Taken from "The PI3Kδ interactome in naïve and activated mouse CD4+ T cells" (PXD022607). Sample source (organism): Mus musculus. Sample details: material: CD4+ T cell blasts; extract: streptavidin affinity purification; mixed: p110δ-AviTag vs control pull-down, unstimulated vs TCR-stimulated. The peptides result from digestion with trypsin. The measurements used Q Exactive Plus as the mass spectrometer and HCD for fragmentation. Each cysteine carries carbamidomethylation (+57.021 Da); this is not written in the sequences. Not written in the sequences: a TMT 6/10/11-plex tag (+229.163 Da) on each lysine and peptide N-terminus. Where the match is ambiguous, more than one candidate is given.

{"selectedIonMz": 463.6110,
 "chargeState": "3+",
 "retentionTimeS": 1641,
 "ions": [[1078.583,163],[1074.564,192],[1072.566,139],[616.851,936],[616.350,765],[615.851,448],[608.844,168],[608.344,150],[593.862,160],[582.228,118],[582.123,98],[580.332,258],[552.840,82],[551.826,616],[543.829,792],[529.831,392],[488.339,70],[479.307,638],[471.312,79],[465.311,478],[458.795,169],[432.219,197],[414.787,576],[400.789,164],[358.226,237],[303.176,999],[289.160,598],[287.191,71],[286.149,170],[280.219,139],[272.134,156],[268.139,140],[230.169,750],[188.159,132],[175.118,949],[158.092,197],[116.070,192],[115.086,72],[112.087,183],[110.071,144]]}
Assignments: y1 (175.118), y2 (303.176), y3 (432.219), y7^2 (551.826), b1 (287.191), b2 (358.226), b3 (471.312), b4^2 (414.787), b5^2 (479.307), b6^2 (543.829), y1-NH3 (158.092), y2-NH3 (286.149), KEE internal (616.350), imm R-NH3 (112.087), intact tag (230.169)
Sequence: GALKEEQR
Confidence: 0.99
Modifications: only the fixed ones
Molecular formula: C54[13C]8H107N15[15N]2O18
Calculated mass: 1387.8189 Da
Intensity explained: 56%
Bond coverage: 7 of 7
Source protein: U2 snRNP-associated SURP motif-containing protein (U2surp, Q6NV83)
Residues: 532-539
Taxon: Mus musculus
Neutral mass: 1387.811 Da
Stretches of unproven order: none